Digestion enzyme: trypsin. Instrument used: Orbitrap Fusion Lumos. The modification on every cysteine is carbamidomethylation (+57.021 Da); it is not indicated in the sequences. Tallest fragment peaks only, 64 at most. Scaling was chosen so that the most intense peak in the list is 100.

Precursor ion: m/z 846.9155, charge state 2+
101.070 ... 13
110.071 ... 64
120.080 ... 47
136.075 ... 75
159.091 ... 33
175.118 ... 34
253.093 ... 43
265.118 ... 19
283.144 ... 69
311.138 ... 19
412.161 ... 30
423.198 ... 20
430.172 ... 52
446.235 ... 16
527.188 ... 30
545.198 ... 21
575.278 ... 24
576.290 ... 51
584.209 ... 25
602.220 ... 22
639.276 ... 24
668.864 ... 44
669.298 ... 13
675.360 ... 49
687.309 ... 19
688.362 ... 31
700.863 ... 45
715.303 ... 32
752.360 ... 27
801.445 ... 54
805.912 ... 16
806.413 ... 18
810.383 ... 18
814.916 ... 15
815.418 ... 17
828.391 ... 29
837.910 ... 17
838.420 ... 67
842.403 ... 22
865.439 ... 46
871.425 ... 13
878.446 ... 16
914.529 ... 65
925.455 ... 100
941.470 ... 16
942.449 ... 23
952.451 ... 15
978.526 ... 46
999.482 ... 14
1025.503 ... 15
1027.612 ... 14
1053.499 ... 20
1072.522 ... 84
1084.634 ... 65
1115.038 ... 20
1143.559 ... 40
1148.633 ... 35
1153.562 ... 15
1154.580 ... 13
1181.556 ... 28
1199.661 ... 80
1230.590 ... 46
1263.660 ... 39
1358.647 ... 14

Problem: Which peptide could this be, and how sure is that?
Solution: EYHDGLLLIEM[Oxidation]STR, 99%

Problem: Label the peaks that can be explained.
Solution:
y1 175.12
y5 639.28
y6 752.36
y7 865.44
y8 978.53
y10 1148.63
y11 1263.66
y12²⁺ 700.86
b3 430.17
b4 545.20
b5 602.22
b6 715.30
b7 828.39
b8 941.47
y4-CH4SO 446.24
y5-CH4SO 575.28
y6-CH4SO 688.36
y7-CH4SO 801.45
y8-CH4SO 914.53
y9-CH4SO 1027.61
y10-CH4SO 1084.63
y11-CH4SO 1199.66
y12-CH4SO²⁺ 668.86
b3-H2O 412.16
b4-H2O 527.19
b5-H2O 584.21
b7-H2O 810.38
a2 265.12
a6 687.31
parent-CH4SO²⁺ 814.92
parent-H2O²⁺ 837.91
int. HDGL 423.20
imm(H) 110.07
imm(Y) 136.08
parent-CH4SO²⁺+i 815.42
Probable co-eluting peptide: YFTERPASTQQSAFSYVCQLR (3+), giving b2 311.14, y4 576.29, y5 675.36, y6 838.42, y7 925.46, b8 952.45, b9 1053.50, y8 1072.52, y9 1143.56, b10 1181.56, y10 1230.59, y11 1358.65